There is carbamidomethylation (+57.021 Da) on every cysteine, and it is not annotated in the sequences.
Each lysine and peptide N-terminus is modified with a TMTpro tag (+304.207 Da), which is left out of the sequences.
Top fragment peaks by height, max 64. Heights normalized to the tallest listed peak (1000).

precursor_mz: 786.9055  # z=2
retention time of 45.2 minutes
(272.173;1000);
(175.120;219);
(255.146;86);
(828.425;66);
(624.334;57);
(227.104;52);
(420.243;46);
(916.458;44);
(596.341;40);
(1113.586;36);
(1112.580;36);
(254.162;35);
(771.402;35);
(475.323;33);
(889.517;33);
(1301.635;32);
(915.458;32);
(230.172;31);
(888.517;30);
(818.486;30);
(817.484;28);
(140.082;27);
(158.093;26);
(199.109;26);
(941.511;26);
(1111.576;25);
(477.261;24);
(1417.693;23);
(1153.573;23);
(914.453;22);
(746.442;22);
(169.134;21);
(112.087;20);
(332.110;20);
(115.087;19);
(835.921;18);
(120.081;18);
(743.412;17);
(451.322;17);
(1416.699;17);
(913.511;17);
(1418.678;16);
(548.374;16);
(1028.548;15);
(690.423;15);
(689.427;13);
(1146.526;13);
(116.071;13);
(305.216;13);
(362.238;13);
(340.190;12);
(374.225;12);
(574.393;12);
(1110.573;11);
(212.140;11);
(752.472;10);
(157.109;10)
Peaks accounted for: y1 175.120, y2 272.173, y11 1153.573, b1 420.243, b2 477.261, b3 624.334, b4 771.402, b5 828.425, b6 941.511, b7 1028.548, b10 1301.635, y1-H2O 157.109, y1-NH3 158.093, y2-H2O 254.162, y2-NH3 255.146, a3 596.341, a4 743.412, a6 913.511, immonium R-NH3 112.087, immonium F 120.081, cleaved tag 305.216
Best match: DGFFGLSASDPR
Match probability: 99%
Calculated monoisotopic mass: 1571.7905 Da; Intensity explained: 69%; Bond coverage: 9 of 11; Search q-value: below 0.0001; Organism: Mus musculus; Observed mass: 1571.796 Da; Order not shown by the fragments: A8-D10

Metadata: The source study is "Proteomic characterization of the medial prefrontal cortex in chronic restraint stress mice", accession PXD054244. The sample analysed here came from Mus musculus. Chronic restraint stress was used to model depression in mice, and proteins of the medial prefrontal cortex were compared between stressed and control mice by TMT-labelled quantitative proteomics. Differential proteins were analysed for functional enrichment, pointing to synaptic function, autophagy and Wnt2b/beta-catenin signalling. Experimental condition: material: medial prefrontal cortex. Enzyme: trypsin. The instrument in this experiment was Orbitrap Fusion Lumos.